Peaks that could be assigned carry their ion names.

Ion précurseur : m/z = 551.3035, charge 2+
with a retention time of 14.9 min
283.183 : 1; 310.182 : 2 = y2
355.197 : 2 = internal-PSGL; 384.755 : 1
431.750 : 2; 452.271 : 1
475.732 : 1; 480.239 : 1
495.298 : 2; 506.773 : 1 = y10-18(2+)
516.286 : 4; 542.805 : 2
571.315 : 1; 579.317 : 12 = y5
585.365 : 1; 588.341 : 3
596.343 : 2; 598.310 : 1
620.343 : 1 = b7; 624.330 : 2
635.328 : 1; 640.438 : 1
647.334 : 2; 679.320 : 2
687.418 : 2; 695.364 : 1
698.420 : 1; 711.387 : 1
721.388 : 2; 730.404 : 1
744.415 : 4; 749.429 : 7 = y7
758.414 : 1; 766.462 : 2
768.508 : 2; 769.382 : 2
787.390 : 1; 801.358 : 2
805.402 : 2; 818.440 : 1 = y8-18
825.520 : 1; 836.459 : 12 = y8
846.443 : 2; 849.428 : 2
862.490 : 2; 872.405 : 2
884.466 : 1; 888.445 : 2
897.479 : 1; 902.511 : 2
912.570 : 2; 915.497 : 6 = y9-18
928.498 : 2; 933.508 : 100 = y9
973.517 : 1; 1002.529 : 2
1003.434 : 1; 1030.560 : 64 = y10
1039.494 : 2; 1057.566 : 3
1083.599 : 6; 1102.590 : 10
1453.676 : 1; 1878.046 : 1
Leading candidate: APPSGLPATYK - almost certain
Modifications: none; Explained intensity: 67%; Neutral mass: 1100.592 Da; Order not shown by the fragments: G5-L6, A8-T9, Y10-K11

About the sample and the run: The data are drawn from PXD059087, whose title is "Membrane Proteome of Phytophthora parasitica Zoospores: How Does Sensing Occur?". Material from Phytophthora nicotianae was analysed. The study asks which membrane proteins of Phytophthora parasitica zoospores could mediate environmental sensing, and whether they are polarized between flagella and cell body. Flagella and cell bodies were separated by vortexing, enriched for membrane proteins, gel-fractionated into bands and analysed by label-free LC-MS/MS in four biological replicates per fraction. Sample conditions: material: zoospore flagella membrane fraction; time: zoospore stage; medium: V8 liquid medium, then 2% water agar for 7 days, zoospores released in water; extract: membrane-enriched (Mem-PER), SDS-PAGE gel band in-gel tryptic digest. The protease here was trypsin. Spectra were acquired on timsTOF Pro.